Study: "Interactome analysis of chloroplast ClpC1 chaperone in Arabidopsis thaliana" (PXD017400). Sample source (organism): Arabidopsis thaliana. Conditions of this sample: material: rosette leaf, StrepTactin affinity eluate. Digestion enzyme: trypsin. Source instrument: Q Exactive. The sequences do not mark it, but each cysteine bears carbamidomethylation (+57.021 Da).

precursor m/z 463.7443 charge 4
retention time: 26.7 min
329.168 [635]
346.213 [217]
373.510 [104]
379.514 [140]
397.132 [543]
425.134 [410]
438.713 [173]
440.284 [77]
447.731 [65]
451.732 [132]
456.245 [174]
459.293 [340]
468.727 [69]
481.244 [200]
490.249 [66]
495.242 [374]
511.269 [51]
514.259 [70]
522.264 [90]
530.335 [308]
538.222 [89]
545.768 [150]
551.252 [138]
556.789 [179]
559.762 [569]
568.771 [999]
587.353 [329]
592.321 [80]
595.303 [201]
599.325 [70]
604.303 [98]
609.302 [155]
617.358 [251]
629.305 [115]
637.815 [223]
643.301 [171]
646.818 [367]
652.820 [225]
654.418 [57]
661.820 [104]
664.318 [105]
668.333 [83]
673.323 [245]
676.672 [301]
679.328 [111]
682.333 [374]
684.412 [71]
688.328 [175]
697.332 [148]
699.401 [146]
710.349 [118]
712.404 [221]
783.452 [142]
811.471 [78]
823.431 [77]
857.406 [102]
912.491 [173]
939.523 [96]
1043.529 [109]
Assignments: {"346.213": "y3 +QAK", "459.293": "y4 +I", "530.335": "y5 +A", "617.358": "y6 +S", "425.134": "b3 +D(al)RE", "538.222": "b4 +I", "468.727": "b7²⁺ +ELR", "568.771": "b9²⁺ +AE", "379.514": "b9³⁺", "661.820": "b11²⁺ +VS", "697.332": "b12²⁺ +A", "699.401": "y7-NH3", "495.242": "b8-H2O²⁺", "559.762": "b9-H2O²⁺", "609.302": "b10-H2O²⁺", "652.820": "b11-H2O²⁺", "688.328": "b12-H2O²⁺"}
Assignment: DREIELRAEVSAIQAK + an aluminium ion in place of three protons (+23.958 Da) (site open) [90%]
Protein match: Chaperone protein ClpC1, chloroplastic (CLPC1, Q9FI56); Protein's organism: Arabidopsis thaliana